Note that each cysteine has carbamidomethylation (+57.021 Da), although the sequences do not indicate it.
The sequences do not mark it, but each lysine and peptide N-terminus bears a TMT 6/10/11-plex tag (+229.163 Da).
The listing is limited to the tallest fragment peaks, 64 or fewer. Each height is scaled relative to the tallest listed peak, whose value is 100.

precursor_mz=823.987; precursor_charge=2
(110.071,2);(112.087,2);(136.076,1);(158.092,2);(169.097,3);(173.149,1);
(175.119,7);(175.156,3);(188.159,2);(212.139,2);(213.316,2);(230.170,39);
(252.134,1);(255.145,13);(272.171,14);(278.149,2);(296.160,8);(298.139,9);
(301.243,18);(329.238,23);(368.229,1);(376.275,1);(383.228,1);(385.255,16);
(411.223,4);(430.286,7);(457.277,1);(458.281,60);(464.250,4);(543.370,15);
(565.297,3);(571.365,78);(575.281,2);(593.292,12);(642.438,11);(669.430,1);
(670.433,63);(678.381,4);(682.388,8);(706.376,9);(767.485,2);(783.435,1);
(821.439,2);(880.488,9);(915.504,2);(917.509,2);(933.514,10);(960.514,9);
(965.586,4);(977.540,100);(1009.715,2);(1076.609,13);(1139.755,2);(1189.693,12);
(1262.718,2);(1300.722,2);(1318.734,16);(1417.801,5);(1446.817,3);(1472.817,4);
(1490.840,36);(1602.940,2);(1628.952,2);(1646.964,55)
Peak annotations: 977.540 is y9; 571.365 is b3; 670.433 is b4; 458.281 is b2; 1646.964 is p; 230.170 is cleaved tag; 329.238 is b1; 301.243 is a1; 1318.734 is y12; 385.255 is y3; 543.370 is a3; 272.171 is y2; 1076.609 is y10; 255.145 is y2-NH3; 593.292 is int PPTPAE; 1189.693 is y11; 642.438 is a4; 298.139 is int PAE; 960.514 is y9-NH3; 880.488 is y8; 682.388 is y6; 296.160 is int PPT; 175.119 is y1; 430.286 is a2; 965.586 is b7; 464.250 is int PPTPA; 411.223 is int PAEI; 169.097 is int PA; 1300.722 is y12-H2O; 278.149 is int PPT-H2O; 112.087 is imm. R-NH3; 767.485 is b5; 158.092 is y1-NH3; 1262.718 is b10; 783.435 is y7; 368.229 is y3-NH3
Peptide: VELVPPTPAEIPR (prob. 0.99)
Chemical formula: C73[13C]4H128N17[15N]O21
Backbone bonds with an ion: 10 of 12
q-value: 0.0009
Measured neutral mass: 1645.959 Da
Residues the ladder does not order: P8-E10

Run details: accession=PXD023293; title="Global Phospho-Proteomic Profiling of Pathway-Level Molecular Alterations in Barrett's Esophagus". Organism(s): Homo sapiens. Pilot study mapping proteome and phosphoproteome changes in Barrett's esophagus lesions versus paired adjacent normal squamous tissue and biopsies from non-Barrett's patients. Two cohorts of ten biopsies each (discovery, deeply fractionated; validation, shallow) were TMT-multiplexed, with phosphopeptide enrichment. Experimental condition: material: esophageal biopsy; multiplexed: Barrett's esophagus, paired adjacent normal and non-Barrett's control biopsies. Proteins were digested with trypsin. Instrument of acquisition: Q Exactive HF-X. Note that fragments of known charge are reported as if singly charged.